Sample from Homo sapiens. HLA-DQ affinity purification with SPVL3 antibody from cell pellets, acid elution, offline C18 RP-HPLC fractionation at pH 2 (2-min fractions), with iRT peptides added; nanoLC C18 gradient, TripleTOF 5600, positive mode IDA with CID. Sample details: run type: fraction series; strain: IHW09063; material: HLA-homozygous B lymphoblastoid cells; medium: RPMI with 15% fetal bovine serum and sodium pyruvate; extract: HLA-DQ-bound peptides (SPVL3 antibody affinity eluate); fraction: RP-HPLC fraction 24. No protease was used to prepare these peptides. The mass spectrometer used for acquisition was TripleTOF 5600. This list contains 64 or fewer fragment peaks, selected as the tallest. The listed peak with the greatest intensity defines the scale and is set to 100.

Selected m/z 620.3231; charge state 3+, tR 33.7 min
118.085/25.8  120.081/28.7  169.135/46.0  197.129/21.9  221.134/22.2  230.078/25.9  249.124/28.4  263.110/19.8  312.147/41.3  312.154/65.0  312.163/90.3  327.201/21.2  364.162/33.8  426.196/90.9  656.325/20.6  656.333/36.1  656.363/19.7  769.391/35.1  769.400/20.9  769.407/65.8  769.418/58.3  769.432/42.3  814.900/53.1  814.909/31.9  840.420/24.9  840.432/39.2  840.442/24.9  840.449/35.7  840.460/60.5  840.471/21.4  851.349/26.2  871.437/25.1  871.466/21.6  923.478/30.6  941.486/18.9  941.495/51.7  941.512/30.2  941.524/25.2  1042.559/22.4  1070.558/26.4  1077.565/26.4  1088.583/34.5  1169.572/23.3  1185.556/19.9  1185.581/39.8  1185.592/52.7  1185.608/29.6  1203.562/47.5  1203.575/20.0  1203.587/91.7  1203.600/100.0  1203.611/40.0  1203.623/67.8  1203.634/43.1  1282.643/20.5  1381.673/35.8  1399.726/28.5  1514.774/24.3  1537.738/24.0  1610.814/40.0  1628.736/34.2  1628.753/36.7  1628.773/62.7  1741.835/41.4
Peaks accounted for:
- y1 +V, 118.085
- y6, 656.363
- y11, 1203.623
- b6, 656.325
- b7 +L, 769.407
- b8 +A, 840.449
- b9 +T, 941.495
- b10 +F, 1088.583
- b11 +D, 1203.587
- b13 +PV, 1399.726
- b14 +D, 1514.774
- b15 +N, 1628.773
- b15++, 814.900
- b16 +I, 1741.835
- b16++, 871.437
- y3-H2O, 327.201
- y11-H2O, 1185.608
- b9-H2O, 923.478
- b10-H2O, 1070.558
- b11-H2O, 1185.581
- b12-H2O, 1282.643
- b13-H2O, 1381.673
- DPV internal, 312.154
- PVDN internal, 426.196
- F immonium, 120.081
Suggested sequence: APTKEELATFDPVDNIV
Reliability: 99%
Chemical formula: C83H131N19O29; Calculated monoisotopic mass: 1857.9360 Da; Precursor mass error: +6.2 ppm; Matched intensity: 43%; Cleavages seen: 10 of 16; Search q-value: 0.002; Source protein: Apolipoprotein M (APOM, O95445); Taxon: Homo sapiens; Precursor neutral mass: 1857.947 Da; Residues whose order the peaks leave open: A1-E6, P12-V13